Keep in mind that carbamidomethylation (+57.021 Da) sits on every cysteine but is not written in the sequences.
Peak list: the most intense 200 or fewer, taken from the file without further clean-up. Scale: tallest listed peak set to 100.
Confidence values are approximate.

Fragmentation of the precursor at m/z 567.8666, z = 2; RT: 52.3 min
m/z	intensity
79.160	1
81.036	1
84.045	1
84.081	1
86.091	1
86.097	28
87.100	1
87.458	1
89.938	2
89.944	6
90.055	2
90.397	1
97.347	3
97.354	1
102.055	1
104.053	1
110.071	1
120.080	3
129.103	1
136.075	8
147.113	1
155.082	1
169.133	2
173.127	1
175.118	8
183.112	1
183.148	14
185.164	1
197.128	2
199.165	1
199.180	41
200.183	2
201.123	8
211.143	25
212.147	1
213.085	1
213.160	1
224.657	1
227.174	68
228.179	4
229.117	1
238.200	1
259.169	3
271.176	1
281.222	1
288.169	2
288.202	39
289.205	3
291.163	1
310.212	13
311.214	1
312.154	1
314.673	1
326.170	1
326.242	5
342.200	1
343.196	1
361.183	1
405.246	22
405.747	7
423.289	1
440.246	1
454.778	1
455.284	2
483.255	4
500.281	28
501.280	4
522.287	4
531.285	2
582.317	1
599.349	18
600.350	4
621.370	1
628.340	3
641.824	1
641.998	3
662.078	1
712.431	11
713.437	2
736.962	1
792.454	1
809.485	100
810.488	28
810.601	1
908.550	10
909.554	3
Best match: LLVPLVPDLR
Confidence: confident
Monoisotopic mass: 1133.7172 Da | Explained intensity: 88% | Bonds covered: 7 of 9 | Residues the ladder does not order: P7-D8
Annotation:
* 86.097 = imm L/I
* 87.100 = imm L/I iso1
* 169.133 = int. VP-CO
* 175.118 = y1
* 183.148 = int. PL-CO
* 185.164 = int. LV-CO
* 197.128 = int. VP
* 199.180 = a2
* 200.183 = a2 iso1
* 201.123 = int. DL-CO
* 211.143 = int. PL
* 212.147 = int. PL iso1
* 213.085 = int. PD
* 213.160 = int. LV
* 227.174 = b2
* 228.179 = b2 iso1
* 229.117 = int. DL
* 271.176 = y2-NH3
* 288.202 = y2
* 289.205 = y2 iso1
* 310.212 = int. LVP
* 311.214 = int. LVP iso1
* 312.154 = int. VPD
* 326.170 = int. PDL
* 326.242 = b3
* 405.246 = y7^2
* 405.747 = y7^2 iso1
* 454.778 = y8^2
* 483.255 = y4-NH3
* 500.281 = y4
* 501.280 = y4 iso1
* 522.287 = int. PLVPD
* 582.317 = y5-NH3
* 599.349 = y5
* 600.350 = y5 iso1
* 712.431 = y6
* 713.437 = y6 iso1
* 792.454 = y7-NH3
* 809.485 = y7
* 810.488 = y7 iso1
* 908.550 = y8
* 909.554 = y8 iso1

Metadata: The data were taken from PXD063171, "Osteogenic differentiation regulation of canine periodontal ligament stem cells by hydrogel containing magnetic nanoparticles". The sample was sourced from Canis lupus lupus. The sample: material: periodontal ligament stem cells. Cleaved with trypsin. Mass spectrometer: Q Exactive.